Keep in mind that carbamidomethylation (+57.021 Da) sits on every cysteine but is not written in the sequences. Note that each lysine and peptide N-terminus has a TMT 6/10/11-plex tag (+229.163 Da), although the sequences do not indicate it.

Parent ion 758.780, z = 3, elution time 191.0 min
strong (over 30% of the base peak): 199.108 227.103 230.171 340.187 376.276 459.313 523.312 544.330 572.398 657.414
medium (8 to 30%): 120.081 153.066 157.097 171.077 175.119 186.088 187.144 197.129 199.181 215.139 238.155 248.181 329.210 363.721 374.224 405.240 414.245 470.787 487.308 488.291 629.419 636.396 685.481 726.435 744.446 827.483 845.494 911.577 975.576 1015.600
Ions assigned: 376.28 y1 +K, 523.31 y2 +M[Oxidation], 636.40 y3 +I, 975.58 y6 +PEL, 488.29 y6++, 374.22 b2 +SG, 487.31 b3 +I, 544.33 b4 +G, 657.41 b5 +I, 744.45 b6 +S, 845.49 b7 +T, 1015.60 b9 +LG, 572.40 y3-CH4SO, 685.48 y4-CH4SO, 911.58 y6-CH4SO, 726.44 b6-H2O, 827.48 b7-H2O, 459.31 a3, 629.42 a5, 157.10 internal-GV, 186.09 internal-GQ, 187.14 internal-TL-CO, 197.13 internal-TL-H2O, 199.11 internal-PE-CO, 215.14 internal-TL, 227.10 internal-PE, 340.19 internal-PEL, 230.17 cleaved tag
Proposed peptides:
1. SGIGISTLGVGQPELIM[Oxidation]K (confident, 99%)
PTMs: oxidation on M17 | Chemical formula: C95[13C]8H178N22[15N]2O30S | Monoisotopic mass: 2273.3071 Da | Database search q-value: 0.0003 | Order not fixed by the main ion series: S1-G2, L8-G9, V10-Q12, P13-L15

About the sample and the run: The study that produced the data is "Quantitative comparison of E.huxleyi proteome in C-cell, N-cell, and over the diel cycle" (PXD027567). The analysed material came from Emiliania huxleyi. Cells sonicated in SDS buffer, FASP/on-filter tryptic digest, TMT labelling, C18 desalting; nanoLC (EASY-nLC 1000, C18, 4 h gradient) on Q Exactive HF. Proteins were subjected to digestion with trypsin. Tandem mass spectra were obtained on Q Exactive HF by means of HCD fragmentation.